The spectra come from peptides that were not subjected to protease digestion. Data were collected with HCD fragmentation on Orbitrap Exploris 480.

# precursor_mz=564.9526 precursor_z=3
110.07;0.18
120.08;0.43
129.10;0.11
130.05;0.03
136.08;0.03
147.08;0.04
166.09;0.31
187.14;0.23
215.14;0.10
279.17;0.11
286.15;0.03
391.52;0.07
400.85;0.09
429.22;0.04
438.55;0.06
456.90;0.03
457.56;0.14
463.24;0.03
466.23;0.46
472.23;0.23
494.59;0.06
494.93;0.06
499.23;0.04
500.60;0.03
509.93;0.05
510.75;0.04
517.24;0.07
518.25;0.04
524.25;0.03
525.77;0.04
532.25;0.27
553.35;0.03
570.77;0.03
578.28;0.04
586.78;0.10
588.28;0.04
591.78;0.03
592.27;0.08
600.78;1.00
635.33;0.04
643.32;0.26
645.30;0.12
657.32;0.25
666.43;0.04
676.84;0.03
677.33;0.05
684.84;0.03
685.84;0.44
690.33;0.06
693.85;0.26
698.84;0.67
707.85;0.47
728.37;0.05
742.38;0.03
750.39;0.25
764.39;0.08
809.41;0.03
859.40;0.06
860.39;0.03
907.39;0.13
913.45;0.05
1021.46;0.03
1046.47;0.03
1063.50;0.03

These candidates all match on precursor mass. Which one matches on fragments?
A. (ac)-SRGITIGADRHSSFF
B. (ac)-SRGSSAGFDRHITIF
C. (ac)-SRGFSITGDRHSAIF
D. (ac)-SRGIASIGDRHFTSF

Selected: B, (ac)-SRGSSAGFDRHITIF.

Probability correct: 0.99
What each peak is: imm(H) at 110.07; imm(F) at 120.08; b1 at 130.05; y1 at 166.09; int IT-CO at 187.14; int IT at 215.14; y2 at 279.17; b2 at 286.15; b5-H2O at 499.23; b5 at 517.24; b10²⁺ at 532.25; b6 at 588.28; b11-H2O²⁺ at 591.78; b11-NH3²⁺ at 592.27; b11²⁺ at 600.78; b7 at 645.30; b12²⁺ at 657.32; b13-H2O²⁺ at 698.84; b13²⁺ at 707.85; b14²⁺ at 764.39; b9 at 907.39; b10-NH3 at 1046.47